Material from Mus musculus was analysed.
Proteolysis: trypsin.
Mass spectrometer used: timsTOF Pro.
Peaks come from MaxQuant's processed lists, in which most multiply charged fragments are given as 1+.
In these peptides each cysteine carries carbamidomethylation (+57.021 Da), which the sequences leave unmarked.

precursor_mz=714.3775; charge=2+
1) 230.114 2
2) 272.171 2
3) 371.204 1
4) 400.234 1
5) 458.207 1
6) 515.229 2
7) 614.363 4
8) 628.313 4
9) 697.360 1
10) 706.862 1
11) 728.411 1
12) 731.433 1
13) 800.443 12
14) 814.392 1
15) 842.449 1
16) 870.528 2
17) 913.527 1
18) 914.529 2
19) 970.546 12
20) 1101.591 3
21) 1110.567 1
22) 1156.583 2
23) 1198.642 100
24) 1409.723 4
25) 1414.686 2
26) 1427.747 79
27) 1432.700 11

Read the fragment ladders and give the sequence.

The precursor at m/z 714.3775, charge 2+, has a neutral mass of 1426.740 Da.

y series | from C-terminus | start H2O + H+ (19.018):
y2 272.171: +253.153 = a gap that could be P + R
y3 400.234: +128.063 = Q
y? 614.363: +214.129 = a gap that could be L/I + T
y? 800.443: +186.080 = W
y? 913.527: +113.084 = L/I
y? 970.546: +57.019 = G
y? 1101.591: +131.045 = M
y? 1198.642: +97.051 = P
From the final y ion to the whole peptide (MH+): 229.11 = a gap that could be Q + T

b series, N-terminal end first, starting from the mass of a proton (1.007):
b2 230.114: +229.107 = a gap that could be Q + T
b4 458.207: +228.093 = a gap that could be D + L/I, or E + V, or M + P, or N + N
b5 515.229: +57.022 = G
b6 628.313: +113.084 = L/I
b7 814.392: +186.079 = W
b9 1156.583: +342.191 = a gap that could be R + W
Gap between the last b ion and the whole peptide (MH+, less water): 253.15 = a gap that could be P + R

Sequence with mass gaps: <229.107>PMGLW<214.129>Q<253.153>. Mass does not tell L from I, so L stands for either.

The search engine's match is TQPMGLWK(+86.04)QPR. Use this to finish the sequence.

229.107 Da is TQ, whose residues add up to 229.106.
214.129 Da is K(+86.04), whose residues add up to 214.132.
253.153 Da is PR, whose residues add up to 253.154.
Total: 1426.739 Da calculated, 1426.740 Da from the precursor.

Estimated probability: 90%
Fragment ions: {"272.17": "y2", "400.23": "y3", "614.36": "y4", "800.44": "y5", "913.53": "y6", "970.55": "y7", "1101.59": "y8", "1198.64": "y9", "230.11": "b2", "458.21": "b4", "515.23": "b5", "628.31": "b6", "814.39": "b7", "1156.58": "b9", "1427.75": "precursor"}